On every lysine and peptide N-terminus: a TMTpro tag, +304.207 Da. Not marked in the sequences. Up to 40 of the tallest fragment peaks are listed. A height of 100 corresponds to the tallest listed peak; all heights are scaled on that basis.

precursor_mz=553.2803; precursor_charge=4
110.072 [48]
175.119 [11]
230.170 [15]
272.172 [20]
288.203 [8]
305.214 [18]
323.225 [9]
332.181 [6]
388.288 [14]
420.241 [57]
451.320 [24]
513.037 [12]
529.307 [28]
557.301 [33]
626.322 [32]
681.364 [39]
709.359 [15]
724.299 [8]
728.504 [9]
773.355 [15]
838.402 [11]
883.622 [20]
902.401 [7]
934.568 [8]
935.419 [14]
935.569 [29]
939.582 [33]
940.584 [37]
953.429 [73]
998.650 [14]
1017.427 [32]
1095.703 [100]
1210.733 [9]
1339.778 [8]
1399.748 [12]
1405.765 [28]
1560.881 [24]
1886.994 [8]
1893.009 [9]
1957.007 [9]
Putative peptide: DHS(+79.97)M(+15.99)EDPDKK
Match probability: 99%
Molecular formula: C72[13C]21H152N17[15N]6O33PS | Calculated monoisotopic mass: 2209.0908 Da | Precursor error: +0.6 ppm | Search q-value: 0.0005 | Neutral mass: 2209.092 Da
Identified fragments:
110.072 [48] [immonium H]
175.119 [11] [n/a]
230.170 [15] [n/a]
272.172 [20] [n/a]
288.203 [8] [n/a]
305.214 [18] [tag ion]
323.225 [9] [n/a]
332.181 [6] [n/a]
388.288 [14] [n/a]
420.241 [57] [b1]
451.320 [24] [y1]
513.037 [12] [n/a]
529.307 [28] [a2]
557.301 [33] [b2]
626.322 [32] [b3-H3PO4]
681.364 [39] [n/a]
709.359 [15] [n/a]
724.299 [8] [b3]
728.504 [9] [n/a]
773.355 [15] [b4-H3PO4]
838.402 [11] [n/a]
883.622 [20] [y2]
902.401 [7] [b5-H3PO4]
934.568 [8] [n/a]
935.419 [14] [n/a]
935.569 [29] [n/a]
939.582 [33] [n/a]
940.584 [37] [n/a]
953.429 [73] [n/a]
998.650 [14] [y3]
1017.427 [32] [b6-H3PO4]
1095.703 [100] [y4]
1210.733 [9] [y5]
1339.778 [8] [y6]
1399.748 [12] [n/a]
1405.765 [28] [n/a]
1560.881 [24] [n/a]
1886.994 [8] [n/a]
1893.009 [9] [n/a]
1957.007 [9] [n/a]

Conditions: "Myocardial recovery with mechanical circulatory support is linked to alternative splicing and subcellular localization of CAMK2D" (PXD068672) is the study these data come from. Taxonomy: Homo sapiens. Experimental condition: material: left ventricular myocardium. enzyme=trypsin. Instrument of acquisition: Q Exactive HF-X. Note that fragments of known charge are reported as if singly charged.